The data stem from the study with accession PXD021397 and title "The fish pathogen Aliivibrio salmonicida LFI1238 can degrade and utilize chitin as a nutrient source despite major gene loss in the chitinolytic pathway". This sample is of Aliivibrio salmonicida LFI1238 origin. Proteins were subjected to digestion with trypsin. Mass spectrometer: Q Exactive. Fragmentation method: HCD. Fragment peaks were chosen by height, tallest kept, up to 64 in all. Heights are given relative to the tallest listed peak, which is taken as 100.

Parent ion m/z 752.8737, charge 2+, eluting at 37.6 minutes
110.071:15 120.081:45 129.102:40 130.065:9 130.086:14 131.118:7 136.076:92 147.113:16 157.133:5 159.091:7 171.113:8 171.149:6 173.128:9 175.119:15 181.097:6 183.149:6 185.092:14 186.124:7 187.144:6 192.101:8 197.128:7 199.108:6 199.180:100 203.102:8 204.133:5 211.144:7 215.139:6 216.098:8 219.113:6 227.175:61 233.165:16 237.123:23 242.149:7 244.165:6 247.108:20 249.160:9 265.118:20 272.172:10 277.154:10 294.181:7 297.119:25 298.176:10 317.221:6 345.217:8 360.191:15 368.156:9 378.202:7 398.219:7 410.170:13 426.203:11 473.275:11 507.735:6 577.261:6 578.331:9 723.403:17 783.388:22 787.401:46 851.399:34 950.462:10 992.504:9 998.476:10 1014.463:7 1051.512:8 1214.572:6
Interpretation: LIYTYPLM(ox)M(ox)AEK
ID confidence: 90%
Chemical formula: C69H109N13O20S2
Precursor mass error: -1.6 ppm
Explained intensity: 50%
Cleavages seen: 4 of 11
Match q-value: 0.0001
Taxon: Aliivibrio salmonicida
Measured neutral mass: 1503.733 Da
Residues the ladder does not order: Y3-T4, P6-E11
Peak labels:
147.113 y1
851.399 y7
426.203 y7(2+)
1014.463 y8
507.735 y8(2+)
227.175 b2
129.102 y1-H2O
130.086 y1-NH3
577.261 y5-CH4SO
787.401 y7-CH4SO
950.462 y8-CH4SO
1051.512 y9-CH4SO
1214.572 y10-CH4SO
473.275 b4-H2O
199.180 a2
360.191 IYT-H2O internal
378.202 IYT internal
136.076 immonium Y